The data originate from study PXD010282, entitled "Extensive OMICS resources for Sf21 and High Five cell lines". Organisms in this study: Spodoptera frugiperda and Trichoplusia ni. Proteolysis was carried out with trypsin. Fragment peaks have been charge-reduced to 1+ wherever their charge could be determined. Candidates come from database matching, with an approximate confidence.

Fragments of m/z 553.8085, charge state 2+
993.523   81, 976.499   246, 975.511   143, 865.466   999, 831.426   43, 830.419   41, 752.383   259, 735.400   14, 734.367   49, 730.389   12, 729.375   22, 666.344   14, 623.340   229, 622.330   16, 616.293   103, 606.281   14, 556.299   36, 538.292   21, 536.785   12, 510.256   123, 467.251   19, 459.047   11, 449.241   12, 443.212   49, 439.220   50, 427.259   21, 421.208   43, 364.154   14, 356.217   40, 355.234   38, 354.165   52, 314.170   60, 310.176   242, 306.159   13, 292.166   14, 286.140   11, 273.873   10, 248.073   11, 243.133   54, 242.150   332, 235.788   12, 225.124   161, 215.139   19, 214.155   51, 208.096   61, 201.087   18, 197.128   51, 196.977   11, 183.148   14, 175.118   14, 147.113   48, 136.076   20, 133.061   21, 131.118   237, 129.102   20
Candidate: LQLELAEYK
Match confidence: near certain, 99%
Next best: n/a
PTMs: none; Calculated mass: 1105.6019 Da; Explained intensity: 79%; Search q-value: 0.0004; Measured neutral mass: 1105.602 Da; Stretches of unproven order: none
Peak assignments:
| m/z | ion |
|---|---|
| 129.102 | y1-H2O |
| 136.076 | Y immonium |
| 147.113 | y1 |
| 201.087 | int(AE) |
| 214.155 | a2 |
| 215.139 | int(LE-CO) |
| 225.124 | b2-NH3 |
| 242.150 | b2 |
| 243.133 | int(LE) |
| 292.166 | y2-H2O |
| 310.176 | y2 |
| 314.170 | int(ELA) |
| 355.234 | b3 |
| 356.217 | int(LEL) |
| 421.208 | y3-H2O |
| 427.259 | int(LELA) |
| 439.220 | y3 |
| 443.212 | int(ELAE) |
| 467.251 | b4-NH3 |
| 510.256 | y4 |
| 623.340 | y5 |
| 734.367 | y6-H2O |
| 752.383 | y6 |
| 865.466 | y7 |
| 975.511 | y8-H2O |
| 976.499 | y8-NH3 |
| 993.523 | y8 |